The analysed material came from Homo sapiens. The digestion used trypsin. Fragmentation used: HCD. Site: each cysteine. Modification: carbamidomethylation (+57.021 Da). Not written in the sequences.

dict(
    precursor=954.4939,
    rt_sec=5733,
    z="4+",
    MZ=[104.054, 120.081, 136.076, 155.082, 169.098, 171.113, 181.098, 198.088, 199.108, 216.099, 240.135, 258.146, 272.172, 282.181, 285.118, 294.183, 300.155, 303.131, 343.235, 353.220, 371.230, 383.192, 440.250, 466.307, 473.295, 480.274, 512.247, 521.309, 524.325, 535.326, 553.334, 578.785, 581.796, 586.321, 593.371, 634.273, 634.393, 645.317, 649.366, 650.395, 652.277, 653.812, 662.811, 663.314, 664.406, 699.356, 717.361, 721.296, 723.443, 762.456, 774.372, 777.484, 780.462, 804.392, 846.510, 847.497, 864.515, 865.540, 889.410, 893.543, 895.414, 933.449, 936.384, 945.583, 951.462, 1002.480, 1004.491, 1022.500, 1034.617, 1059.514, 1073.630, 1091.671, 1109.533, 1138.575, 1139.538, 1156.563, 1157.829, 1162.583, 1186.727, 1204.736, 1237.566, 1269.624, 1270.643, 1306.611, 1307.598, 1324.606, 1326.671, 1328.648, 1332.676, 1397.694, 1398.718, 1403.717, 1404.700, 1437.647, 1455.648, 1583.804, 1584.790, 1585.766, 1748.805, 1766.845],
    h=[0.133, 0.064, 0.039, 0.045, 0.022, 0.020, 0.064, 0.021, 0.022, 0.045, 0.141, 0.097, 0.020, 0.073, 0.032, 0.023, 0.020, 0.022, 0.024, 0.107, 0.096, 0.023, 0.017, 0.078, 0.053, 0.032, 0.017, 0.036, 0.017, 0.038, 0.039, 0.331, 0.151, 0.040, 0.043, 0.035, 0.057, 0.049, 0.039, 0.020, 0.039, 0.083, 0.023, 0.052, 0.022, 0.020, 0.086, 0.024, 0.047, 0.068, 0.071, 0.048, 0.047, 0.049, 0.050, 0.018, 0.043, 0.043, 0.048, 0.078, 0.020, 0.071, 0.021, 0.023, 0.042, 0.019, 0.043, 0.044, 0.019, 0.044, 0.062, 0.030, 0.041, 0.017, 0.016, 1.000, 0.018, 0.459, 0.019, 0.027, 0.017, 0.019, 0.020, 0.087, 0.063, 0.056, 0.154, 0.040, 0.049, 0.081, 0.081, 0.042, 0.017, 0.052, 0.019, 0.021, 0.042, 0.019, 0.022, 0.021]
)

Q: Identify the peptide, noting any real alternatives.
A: ASVLSQMSFASQSMPTIPALALSVAGIPGLDEANTSPR 99%

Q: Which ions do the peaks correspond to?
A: imm(M) = 104.05 | imm(F) = 120.08 | internal PG = 155.08 | internal PA = 169.10 | internal VA = 171.11 | internal PT-H2O = 181.10 | internal SQ-H2O = 198.09 | internal PT = 199.11 | internal SQ = 216.10 | b3-H2O = 240.14 | b3 = 258.15 | y2 = 272.17 | internal IPA = 282.18 | internal SQS-H2O = 285.12 | internal SQS = 303.13 | a4 = 343.24 | b4-H2O = 353.22 | b4 = 371.23 | internal PGLD = 383.19 | b5-H2O = 440.25 | internal PALALS = 553.33 | y11 2+ = 578.79 | b6 = 586.32 | internal PTIPAL = 593.37 | y14 2+ = 699.36 | b7 = 717.36 | y7 = 774.37 | b8 = 804.39 | y8 = 889.41 | b9-H2O = 933.45 | b9 = 951.46 | y9 = 1002.48 | b10-H2O = 1004.49 | b10 = 1022.50 | y10 = 1059.51 | b11 = 1109.53 | y11-NH3 = 1139.54 | y11 = 1156.56 | b13-H2O = 1306.61 | b13-NH3 = 1307.60 | b13 = 1324.61 | y13 = 1326.67 | y14 = 1397.69 | b14-H2O = 1437.65 | b14 = 1455.65 | y16 = 1583.80 | b17 = 1766.85

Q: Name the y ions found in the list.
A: y2, y7, y8, y9, y10, y11, y13, y14 and y16.

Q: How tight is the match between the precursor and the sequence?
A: Calculated m/z: 954.4893; error: +4.8 ppm.

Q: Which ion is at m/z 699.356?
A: m/z 699.356 = y14 2+; the last 14 residues (AGIPGLDEANTSPR), charge 2+.